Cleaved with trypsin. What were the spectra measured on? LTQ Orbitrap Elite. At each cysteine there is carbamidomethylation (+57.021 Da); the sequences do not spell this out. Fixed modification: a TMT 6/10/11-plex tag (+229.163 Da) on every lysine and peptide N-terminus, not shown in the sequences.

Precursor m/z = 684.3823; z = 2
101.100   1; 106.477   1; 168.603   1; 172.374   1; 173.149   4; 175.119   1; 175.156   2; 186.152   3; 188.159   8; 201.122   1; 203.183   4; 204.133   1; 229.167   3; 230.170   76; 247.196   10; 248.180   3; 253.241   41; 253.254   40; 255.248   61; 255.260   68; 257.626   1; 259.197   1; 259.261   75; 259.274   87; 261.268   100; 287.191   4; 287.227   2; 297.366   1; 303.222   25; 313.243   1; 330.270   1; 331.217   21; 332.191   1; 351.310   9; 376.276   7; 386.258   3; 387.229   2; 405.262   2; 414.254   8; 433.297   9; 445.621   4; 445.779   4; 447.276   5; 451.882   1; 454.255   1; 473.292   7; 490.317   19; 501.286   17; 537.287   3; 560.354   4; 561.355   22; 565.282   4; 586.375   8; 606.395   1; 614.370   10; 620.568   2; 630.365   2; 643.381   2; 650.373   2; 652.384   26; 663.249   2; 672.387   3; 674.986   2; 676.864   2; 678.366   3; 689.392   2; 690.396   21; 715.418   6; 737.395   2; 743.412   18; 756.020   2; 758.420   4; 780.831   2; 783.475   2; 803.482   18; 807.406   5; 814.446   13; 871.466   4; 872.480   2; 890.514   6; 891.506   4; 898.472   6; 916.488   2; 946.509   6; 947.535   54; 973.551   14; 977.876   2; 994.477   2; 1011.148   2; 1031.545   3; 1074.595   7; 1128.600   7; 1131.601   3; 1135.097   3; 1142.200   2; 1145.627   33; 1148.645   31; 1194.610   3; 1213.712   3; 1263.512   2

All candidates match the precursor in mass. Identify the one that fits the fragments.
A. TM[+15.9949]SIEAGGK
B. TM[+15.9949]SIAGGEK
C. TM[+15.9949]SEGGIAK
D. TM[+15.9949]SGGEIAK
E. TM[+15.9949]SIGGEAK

A, i.e. TM[+15.9949]SIEAGGK.

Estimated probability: 0.99
Fragment matches: 376.276 y1, 433.297 y2, 490.317 y3, 561.355 y4, 690.396 y5, 803.482 y6, 890.514 y7, 331.217 b1, 565.282 b3, 678.366 b4, 807.406 b5, 473.292 y3-NH3, 672.387 y5-H2O, 973.551 y8-CH4SO, 414.254 b2-CH4SO, 501.286 b3-CH4SO, 614.370 b4-CH4SO, 743.412 b5-CH4SO, 814.446 b6-CH4SO, 871.466 b7-CH4SO, 303.222 a1, 537.287 a3, 650.373 a4, 652.384 precursor-CH4SO++, 230.170 intact tag